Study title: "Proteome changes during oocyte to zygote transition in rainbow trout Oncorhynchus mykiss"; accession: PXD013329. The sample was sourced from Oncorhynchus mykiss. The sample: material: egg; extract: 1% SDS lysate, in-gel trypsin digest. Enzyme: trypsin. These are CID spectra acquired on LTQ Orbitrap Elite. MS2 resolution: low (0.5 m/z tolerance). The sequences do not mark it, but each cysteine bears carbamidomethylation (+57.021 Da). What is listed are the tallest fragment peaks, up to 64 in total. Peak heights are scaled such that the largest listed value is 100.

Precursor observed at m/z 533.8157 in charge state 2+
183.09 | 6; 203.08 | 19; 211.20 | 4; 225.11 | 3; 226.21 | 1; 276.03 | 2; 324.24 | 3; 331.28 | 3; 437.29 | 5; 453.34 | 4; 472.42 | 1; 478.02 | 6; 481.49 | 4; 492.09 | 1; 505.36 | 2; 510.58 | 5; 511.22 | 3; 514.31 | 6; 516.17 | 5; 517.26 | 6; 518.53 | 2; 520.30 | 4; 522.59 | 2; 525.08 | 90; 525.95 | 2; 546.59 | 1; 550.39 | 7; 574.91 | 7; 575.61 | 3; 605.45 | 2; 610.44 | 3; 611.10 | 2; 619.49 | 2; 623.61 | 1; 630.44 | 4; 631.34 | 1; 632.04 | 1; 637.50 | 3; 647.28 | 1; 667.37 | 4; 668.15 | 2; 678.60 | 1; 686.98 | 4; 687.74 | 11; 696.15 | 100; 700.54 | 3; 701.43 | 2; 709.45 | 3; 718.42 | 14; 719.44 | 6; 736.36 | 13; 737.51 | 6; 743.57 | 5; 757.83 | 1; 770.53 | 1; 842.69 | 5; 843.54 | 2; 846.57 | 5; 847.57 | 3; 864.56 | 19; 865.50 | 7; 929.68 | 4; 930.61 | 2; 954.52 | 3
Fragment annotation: 203.08 is y2 +PS | 331.28 is y3 +K | 517.26 is y5 +SV | 630.44 is y6 +I | 743.57 is y7 +L | 842.69 is y8 +V | 929.68 is y9 +S | 225.11 is b2 +HS | 324.24 is b3 +V | 437.29 is b4 +L | 550.39 is b5 +I | 637.50 is b6 +S | 736.36 is b7 +V | 864.56 is b8 +K | 718.42 is b7-18 | 846.57 is b8-18 | 525.08 is parent-18^2+ | 631.34 is y6 M+1 | 719.44 is b7-18 M+1 | 737.51 is b7 M+1 | 843.54 is y8 M+1 | 865.50 is b8 M+1 | 930.61 is y9 M+1
Peptide candidates:
1. HSVLISVKPS	near certain
PTMs: none | Explained intensity: 51% | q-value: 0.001 | Peptide ends: one end was not made by the enzyme